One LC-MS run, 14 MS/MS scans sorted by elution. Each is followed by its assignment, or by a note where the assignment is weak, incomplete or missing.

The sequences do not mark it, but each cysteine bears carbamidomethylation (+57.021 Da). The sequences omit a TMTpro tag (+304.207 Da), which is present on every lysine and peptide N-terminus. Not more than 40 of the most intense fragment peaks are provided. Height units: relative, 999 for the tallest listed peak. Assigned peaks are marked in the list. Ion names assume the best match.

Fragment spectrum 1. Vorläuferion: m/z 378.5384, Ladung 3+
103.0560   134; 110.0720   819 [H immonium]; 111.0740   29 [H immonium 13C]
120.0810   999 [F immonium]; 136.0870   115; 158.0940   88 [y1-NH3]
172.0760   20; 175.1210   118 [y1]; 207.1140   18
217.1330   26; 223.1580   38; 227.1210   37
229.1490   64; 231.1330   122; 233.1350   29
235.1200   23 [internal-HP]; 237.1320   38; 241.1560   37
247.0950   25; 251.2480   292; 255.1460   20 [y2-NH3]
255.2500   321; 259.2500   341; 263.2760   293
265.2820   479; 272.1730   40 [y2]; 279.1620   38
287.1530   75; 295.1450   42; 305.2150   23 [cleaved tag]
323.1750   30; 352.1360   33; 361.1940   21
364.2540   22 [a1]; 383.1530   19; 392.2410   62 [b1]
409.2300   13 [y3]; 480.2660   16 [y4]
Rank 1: SFDAHPR
Certainty: 0.98
Alternatives: none
Chemical formula: C44[13C]7H77N13[15N]2O14
Explained intensity: 46%
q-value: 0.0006

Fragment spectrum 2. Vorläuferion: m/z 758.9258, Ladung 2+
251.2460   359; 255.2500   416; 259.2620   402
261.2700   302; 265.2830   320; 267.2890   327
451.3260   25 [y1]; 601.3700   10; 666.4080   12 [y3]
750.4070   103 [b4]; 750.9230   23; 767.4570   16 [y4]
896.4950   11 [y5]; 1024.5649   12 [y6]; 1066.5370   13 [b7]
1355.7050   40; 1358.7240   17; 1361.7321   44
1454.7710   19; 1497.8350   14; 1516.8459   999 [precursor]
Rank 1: STQETNTK
Certainty: 0.90
Alternatives: none
Chemical formula: C51[13C]14H111N13[15N]4O23
Explained intensity: 34%
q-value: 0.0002

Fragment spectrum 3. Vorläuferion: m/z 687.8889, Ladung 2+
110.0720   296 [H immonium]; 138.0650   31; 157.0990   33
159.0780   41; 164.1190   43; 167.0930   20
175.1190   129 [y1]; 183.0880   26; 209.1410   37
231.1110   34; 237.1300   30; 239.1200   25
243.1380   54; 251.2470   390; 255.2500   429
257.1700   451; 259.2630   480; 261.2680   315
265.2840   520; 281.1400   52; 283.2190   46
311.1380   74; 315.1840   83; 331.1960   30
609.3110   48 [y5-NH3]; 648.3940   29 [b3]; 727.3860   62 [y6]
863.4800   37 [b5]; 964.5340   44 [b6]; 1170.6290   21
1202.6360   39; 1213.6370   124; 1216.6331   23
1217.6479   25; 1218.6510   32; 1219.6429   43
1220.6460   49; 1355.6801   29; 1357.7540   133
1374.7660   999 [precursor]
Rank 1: TLETNTHVR
Certainty: 0.90
Alternatives: none
Chemical formula: C52[13C]7H100N16[15N]2O19
Explained intensity: 30%
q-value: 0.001

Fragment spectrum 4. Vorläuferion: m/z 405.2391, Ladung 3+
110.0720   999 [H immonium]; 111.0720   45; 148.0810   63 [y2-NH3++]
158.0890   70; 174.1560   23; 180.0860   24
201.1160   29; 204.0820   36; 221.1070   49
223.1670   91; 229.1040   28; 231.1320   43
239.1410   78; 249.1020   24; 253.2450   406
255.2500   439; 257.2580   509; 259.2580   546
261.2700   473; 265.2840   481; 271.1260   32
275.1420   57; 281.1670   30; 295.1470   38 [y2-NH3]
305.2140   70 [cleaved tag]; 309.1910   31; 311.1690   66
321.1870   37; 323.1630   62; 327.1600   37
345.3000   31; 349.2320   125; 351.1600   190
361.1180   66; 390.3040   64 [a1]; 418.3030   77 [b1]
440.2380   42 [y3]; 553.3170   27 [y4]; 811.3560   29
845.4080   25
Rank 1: LQDIQHR
Certainty: 0.85
Alternatives: none
Chemical formula: C46[13C]7H89N15[15N]2O15
Explained intensity: 25%
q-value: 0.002

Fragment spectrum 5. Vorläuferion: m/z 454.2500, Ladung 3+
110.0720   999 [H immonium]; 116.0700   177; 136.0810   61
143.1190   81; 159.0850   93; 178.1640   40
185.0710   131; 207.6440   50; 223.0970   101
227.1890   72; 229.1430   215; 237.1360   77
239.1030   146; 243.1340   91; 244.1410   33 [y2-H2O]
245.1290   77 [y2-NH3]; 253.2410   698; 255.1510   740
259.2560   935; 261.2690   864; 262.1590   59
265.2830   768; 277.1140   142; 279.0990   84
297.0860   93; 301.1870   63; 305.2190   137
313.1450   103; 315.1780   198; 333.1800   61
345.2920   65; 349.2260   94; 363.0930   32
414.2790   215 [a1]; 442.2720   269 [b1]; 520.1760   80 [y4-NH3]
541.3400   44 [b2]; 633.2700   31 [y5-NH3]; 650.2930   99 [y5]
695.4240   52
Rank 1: HVAVICDSR
Certainty: 0.90
Alternatives: none
Chemical formula: C51[13C]7H98N16[15N]2O17S
Explained intensity: 22%
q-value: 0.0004

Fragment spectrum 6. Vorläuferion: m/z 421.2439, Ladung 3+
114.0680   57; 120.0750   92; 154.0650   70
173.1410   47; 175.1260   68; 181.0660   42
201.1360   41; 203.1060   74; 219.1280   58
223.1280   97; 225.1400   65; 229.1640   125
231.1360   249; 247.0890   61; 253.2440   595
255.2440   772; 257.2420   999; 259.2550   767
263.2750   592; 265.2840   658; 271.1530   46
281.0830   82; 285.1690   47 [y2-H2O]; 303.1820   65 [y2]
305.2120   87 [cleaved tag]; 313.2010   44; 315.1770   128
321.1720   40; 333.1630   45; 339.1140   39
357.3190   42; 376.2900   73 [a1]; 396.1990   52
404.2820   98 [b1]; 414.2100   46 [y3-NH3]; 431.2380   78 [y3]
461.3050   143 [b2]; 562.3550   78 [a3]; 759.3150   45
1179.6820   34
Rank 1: VGEQLQQR
Certainty: 0.90
Alternatives: none
Chemical formula: C47[13C]7H93N15[15N]2O17
Explained intensity: 10%
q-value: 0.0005

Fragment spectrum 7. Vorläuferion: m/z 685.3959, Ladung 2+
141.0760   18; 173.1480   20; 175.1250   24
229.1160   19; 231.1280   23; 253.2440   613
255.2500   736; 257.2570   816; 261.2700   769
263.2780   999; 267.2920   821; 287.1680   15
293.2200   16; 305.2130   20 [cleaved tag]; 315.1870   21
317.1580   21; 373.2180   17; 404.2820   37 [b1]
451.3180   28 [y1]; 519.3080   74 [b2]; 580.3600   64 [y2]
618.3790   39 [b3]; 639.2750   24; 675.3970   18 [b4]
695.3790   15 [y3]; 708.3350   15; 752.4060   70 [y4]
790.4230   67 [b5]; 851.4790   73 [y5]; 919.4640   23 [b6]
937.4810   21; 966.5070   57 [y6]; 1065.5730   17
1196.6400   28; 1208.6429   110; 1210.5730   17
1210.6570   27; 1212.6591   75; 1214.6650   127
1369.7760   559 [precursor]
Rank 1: VDVGDEK
Certainty: 0.90
Alternatives: none
Chemical formula: C47[13C]14H102N10[15N]4O20
Explained intensity: 17%
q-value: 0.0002

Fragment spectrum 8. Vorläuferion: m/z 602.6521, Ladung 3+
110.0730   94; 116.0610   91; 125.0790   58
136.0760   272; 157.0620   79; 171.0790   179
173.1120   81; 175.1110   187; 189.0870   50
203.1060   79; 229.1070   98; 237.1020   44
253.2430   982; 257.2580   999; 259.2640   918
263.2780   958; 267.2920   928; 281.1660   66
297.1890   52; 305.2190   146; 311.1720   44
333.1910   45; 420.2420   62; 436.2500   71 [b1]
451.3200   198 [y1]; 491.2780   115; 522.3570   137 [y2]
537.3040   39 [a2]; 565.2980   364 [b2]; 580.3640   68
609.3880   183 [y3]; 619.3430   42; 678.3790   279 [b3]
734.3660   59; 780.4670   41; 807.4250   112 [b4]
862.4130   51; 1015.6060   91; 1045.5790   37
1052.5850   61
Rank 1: MEIESDSTSAK
Certainty: 0.99
Alternatives: none
Chemical formula: C63[13C]14H130N14[15N]4O28S
Explained intensity: 16%
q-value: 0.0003

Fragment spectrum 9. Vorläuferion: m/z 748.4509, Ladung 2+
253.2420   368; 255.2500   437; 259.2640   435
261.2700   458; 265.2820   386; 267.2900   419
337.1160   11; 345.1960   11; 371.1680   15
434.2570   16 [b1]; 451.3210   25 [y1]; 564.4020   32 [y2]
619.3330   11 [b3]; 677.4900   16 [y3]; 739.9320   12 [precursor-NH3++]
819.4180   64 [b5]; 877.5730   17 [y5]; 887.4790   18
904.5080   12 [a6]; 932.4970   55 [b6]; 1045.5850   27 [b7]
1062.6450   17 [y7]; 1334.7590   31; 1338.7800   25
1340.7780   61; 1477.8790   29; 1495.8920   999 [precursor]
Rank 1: EGQEAILK
Certainty: 0.90
Alternatives: none
Chemical formula: C54[13C]14H116N12[15N]4O20
Explained intensity: 33%
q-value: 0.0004

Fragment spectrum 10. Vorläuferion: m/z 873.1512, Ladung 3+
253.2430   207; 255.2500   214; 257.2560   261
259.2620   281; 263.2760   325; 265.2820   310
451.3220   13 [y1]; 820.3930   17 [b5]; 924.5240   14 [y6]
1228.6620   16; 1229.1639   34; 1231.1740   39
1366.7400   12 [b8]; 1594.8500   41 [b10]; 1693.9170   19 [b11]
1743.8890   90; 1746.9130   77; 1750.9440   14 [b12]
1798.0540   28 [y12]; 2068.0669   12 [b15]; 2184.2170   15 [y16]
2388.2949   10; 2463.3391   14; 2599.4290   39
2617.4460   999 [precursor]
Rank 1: EAAEDGGKLDVGSTEVK
Certainty: 0.90
Alternatives: none
Chemical formula: C94[13C]21H192N22[15N]6O39
Explained intensity: 38%
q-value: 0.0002

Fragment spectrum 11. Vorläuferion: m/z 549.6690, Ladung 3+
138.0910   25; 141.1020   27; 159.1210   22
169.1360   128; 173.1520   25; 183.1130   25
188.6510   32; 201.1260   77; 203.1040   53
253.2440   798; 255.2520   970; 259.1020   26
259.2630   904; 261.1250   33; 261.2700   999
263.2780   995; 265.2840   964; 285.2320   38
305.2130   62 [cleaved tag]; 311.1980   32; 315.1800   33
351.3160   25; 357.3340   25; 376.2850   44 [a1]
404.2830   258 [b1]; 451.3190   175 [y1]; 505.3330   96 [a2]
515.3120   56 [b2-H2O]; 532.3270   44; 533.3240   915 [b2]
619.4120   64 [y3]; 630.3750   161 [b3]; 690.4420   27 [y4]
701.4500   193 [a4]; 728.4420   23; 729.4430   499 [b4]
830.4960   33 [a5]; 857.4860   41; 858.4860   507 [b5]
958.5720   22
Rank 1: VEPVEVAAPK
Certainty: 0.99
Alternatives: none
Chemical formula: C63[13C]14H129N13[15N]4O21
Explained intensity: 33%
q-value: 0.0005

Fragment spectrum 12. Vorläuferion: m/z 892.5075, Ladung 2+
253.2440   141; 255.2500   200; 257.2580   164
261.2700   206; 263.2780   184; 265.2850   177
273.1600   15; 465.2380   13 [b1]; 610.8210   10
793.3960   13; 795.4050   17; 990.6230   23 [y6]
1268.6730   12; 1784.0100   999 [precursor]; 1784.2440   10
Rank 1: CTVEPELISK
Certainty: 0.60
Alternatives: none

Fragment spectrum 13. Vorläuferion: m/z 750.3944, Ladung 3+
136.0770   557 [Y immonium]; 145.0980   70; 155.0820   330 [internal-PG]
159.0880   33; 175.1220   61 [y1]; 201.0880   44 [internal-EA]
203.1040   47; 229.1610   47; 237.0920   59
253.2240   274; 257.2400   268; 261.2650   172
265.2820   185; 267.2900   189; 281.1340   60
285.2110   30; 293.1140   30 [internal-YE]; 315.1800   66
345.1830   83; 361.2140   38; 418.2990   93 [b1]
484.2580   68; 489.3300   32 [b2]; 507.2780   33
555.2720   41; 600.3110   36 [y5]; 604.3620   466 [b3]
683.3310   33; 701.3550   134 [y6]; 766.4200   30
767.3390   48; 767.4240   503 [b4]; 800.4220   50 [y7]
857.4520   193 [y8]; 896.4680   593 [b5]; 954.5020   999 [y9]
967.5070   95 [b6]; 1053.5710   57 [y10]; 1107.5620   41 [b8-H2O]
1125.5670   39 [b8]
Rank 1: IADYEAASAVPGVTAEQPR
Certainty: 0.99
Alternatives: none
Chemical formula: C92[13C]7H158N24[15N]2O33
Explained intensity: 70%
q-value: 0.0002

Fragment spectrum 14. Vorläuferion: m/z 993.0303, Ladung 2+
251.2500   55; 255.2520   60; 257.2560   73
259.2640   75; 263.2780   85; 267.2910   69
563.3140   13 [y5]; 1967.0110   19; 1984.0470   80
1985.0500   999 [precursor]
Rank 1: DGENYVVLLDSTLSR
Certainty: 0.60
Alternatives: none

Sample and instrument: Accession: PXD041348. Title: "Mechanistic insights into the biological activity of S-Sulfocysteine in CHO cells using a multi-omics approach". Organism(s): Cricetulus griseus. Cell pellets lysed in RIPA, reduced/alkylated, on-bead trypsin digestion (KingFisher), TMTpro 16plex labeling, mixed, high-pH reversed-phase fractionation; nanoLC on Aurora C18 column with timsTOF Pro in DDA-PASEF positive mode. Enzyme used for proteolysis: trypsin. Acquisition instrument: timsTOF Pro.